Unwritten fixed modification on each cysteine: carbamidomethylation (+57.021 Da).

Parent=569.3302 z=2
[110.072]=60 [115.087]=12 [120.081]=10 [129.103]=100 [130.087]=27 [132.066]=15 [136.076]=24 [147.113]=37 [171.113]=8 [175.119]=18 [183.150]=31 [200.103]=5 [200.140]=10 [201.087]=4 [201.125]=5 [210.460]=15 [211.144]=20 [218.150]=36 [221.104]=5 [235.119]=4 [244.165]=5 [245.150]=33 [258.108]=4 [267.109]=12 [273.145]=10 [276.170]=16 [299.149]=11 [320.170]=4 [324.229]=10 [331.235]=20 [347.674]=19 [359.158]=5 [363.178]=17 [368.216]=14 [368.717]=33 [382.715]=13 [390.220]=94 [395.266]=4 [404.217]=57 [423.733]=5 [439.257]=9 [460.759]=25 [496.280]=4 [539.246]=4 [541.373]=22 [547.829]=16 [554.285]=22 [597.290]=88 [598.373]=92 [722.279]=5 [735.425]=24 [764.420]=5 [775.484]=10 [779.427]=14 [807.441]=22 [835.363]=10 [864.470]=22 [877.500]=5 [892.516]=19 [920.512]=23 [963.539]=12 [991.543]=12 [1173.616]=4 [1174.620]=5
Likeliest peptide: (+43.01)-YRPHPLLAK, leaning
Neutral mass: 1136.646 Da
Marked peaks:
- 147.113: y1
- 218.150: y2
- 331.235: y3
- 541.373: y5
- 775.484: y7
- 363.178: b2
- 597.290: b4
- 299.149: b4^2
- 347.674: b5^2
- 404.217: b6^2
- 920.512: b7
- 460.759: b7^2
- 991.543: b8
- 496.280: b8^2
- 129.103: y1-H2O
- 130.087: y1-NH3
- 200.140: y2-H2O
- 201.125: y2-NH3
- 892.516: a7
- 324.229: int. PLL
- 395.266: int. PLLA
- 110.072: immonium H
- 136.076: immonium Y

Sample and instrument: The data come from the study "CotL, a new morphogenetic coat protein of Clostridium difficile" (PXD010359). The sample was sourced from Clostridioides difficile 630. Conditions of this sample: strain: 630; material: spores; extract: total spore proteins, urea 8 M. Proteolysis was carried out with trypsin. Instrument: Q Exactive HF; fragmentation: HCD.